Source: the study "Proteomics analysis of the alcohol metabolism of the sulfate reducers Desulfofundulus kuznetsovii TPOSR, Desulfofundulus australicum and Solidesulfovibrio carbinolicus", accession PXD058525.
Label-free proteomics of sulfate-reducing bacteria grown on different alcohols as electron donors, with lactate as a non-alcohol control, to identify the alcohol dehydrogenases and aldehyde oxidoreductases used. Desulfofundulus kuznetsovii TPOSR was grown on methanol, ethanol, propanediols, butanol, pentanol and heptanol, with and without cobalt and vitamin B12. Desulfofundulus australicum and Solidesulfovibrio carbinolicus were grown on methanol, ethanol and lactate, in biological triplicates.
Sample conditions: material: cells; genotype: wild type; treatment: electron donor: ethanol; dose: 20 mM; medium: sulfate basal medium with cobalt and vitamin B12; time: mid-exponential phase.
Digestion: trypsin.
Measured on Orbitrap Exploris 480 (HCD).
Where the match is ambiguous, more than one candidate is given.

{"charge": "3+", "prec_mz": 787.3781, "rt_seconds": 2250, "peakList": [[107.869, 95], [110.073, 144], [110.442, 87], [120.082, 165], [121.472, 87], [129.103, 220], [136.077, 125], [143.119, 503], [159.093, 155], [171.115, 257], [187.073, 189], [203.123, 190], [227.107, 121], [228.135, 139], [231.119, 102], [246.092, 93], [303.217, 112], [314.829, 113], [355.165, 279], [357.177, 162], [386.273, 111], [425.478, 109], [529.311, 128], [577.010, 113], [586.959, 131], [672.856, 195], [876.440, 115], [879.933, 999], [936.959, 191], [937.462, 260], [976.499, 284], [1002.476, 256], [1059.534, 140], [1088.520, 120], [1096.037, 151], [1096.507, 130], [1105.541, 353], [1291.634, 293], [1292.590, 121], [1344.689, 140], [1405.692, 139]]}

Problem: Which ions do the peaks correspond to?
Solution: y2 +KR at 303.217; y4 +PE at 529.311; y8 at 976.499; y9 +E at 1105.541; y10 +W at 1291.634; y14++ at 879.933; y15++ +N at 936.959; y16++ +M at 1002.476; b2 +GL at 171.115; b3 +G at 228.135; b4 +E at 357.177; y9-NH3 at 1088.520; a2 at 143.119; internal GE at 187.073; internal PE at 227.107; internal MN at 246.092; internal PEQ at 355.165; imm(W) at 159.093; y15++ 13C at 937.462

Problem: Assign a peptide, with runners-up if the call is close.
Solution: GLGEMNPEQLWETTMNPEKR
Assignment confidence: confident
Other contenders: none

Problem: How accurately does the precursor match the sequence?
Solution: The error is +8.0 ppm, given a calculated m/z of 787.3718.

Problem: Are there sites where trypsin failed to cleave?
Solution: It contains 1, located after K19.

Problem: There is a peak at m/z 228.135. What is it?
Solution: m/z 228.135 is identified as b3, representing the first 3 residues (GLG), charge 1+.

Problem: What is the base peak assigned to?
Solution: m/z 879.933, ion y14++, the last 14 residues (PEQLWETTMNPEKR), charge 2+.